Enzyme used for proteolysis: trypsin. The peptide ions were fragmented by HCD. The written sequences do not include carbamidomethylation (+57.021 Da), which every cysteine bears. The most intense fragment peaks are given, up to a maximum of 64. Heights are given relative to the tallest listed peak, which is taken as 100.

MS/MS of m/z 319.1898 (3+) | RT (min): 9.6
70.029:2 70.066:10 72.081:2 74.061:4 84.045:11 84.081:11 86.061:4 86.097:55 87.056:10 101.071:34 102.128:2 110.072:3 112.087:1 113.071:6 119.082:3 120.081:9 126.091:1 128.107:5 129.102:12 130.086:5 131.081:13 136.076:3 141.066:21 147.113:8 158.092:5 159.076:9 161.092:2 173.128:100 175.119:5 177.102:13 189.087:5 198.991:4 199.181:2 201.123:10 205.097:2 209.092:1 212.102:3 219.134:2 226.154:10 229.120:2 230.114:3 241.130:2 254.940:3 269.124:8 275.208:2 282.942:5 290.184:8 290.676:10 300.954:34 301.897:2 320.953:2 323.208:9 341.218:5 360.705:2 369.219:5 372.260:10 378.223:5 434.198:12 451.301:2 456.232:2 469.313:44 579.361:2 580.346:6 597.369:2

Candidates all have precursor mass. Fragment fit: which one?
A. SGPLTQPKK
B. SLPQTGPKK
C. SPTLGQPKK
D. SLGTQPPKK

Best fit: D
Matched b and y fragment ions: 4 for A, 6 for B, 4 for C and 8 for D.

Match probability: 99%
Identified fragments: 173.128: a2 | 86.097: immonium L/I | 469.313: y4 | 101.071: immonium Q | 141.066: internal GT-H2O | 131.081: internal GT-CO | 129.102: y1-H2O | 84.081: immonium K-NH3 | 84.045: immonium Q-NH3 | 226.154: internal PK | 290.676: y5-NH3++ | 372.260: y3 | 201.123: b2 | 70.066: immonium P | 159.076: internal GT | 323.208: internal PPK | 147.113: y1 | 580.346: y5-NH3 | 378.223: y7++ | 130.086: y1-NH3 | 369.219: y7-H2O++ | 74.061: y1++ | 212.102: internal TQ-H2O | 230.114: internal TQ | 451.301: y4-H2O | 275.208: y2 | 597.369: y5